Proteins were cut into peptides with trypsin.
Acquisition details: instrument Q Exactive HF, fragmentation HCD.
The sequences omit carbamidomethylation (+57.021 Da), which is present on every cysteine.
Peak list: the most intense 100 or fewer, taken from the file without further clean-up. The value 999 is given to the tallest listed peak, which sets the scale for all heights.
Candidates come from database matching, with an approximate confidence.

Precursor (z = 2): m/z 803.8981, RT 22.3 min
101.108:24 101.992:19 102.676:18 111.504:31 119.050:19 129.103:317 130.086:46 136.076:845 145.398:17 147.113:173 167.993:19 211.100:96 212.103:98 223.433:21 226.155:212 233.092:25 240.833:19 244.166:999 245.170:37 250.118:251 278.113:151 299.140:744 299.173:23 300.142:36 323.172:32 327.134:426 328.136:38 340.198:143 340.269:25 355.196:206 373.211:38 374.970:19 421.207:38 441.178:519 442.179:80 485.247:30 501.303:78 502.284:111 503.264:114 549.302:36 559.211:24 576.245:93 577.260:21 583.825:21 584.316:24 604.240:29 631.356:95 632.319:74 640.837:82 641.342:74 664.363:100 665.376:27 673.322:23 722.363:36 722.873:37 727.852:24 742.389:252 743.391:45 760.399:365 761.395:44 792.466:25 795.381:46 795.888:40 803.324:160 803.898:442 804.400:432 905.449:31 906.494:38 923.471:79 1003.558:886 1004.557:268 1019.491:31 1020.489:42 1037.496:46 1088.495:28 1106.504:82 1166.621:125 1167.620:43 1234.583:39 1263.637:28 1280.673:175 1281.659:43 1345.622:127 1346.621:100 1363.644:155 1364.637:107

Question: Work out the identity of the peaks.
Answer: y1 +K 147.113; y2 +P 244.166; y3 +E 373.211; y4 +K 501.303; y5 +Y 664.363; y6 +K 792.466; y7 +N 906.494; y8 +P 1003.558; y8^2+ 502.284; y9 +Y 1166.621; y9^2+ 583.825; y10 +N 1280.673; y10^2+ 640.837; y11^2+ +Y 722.363; b2 +YY 327.134; b3 +N 441.178; b4 +Y 604.240; b8 1106.504; b9 +K 1234.583; b10 +E 1363.644; y1-18 129.103; y1-17 130.086; y2-18 226.155; y3-18 355.196; y10-17 1263.637; y10-17^2+ 632.319; b8-18 1088.495; b10-18 1345.622; b10-18^2+ 673.322; a2 299.140; a4 576.245; p-17^2+ 795.381; p^2+ 803.898; int PN 212.103; int YN-28 250.118; int YN 278.113; int PNK 340.198; int YKE 421.207; int YPNK 503.264; int KYKE 549.302; int PNKYK 631.356; int PNKYKE 760.399; immonium K 101.108; immonium Y 136.076; y2 isotope 245.170; a2 isotope 300.142; b2 isotope 328.136; b3 isotope 442.179; y10^2+ isotope 641.342; p-17^2+ isotope 795.888; p^2+ isotope 804.400; y8 isotope 1004.557; y9 isotope 1167.620; b10-18 isotope 1346.621; b10 isotope 1364.637

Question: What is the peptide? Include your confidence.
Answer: YYNYPNKYKEPK
Estimated probability: 99%

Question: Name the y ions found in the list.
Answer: y1, y2, y3, y4, y5, y6, y7, y8, y9, y10 and y11.

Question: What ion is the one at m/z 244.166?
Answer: The ion y2 gives the peak at m/z 244.166; it corresponds to the last 2 residues (PK), charge 1+.

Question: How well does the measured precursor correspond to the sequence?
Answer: A theoretical m/z of 803.8986 puts the error at -0.7 ppm.

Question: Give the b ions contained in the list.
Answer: b2, b3, b4, b8, b9 and b10.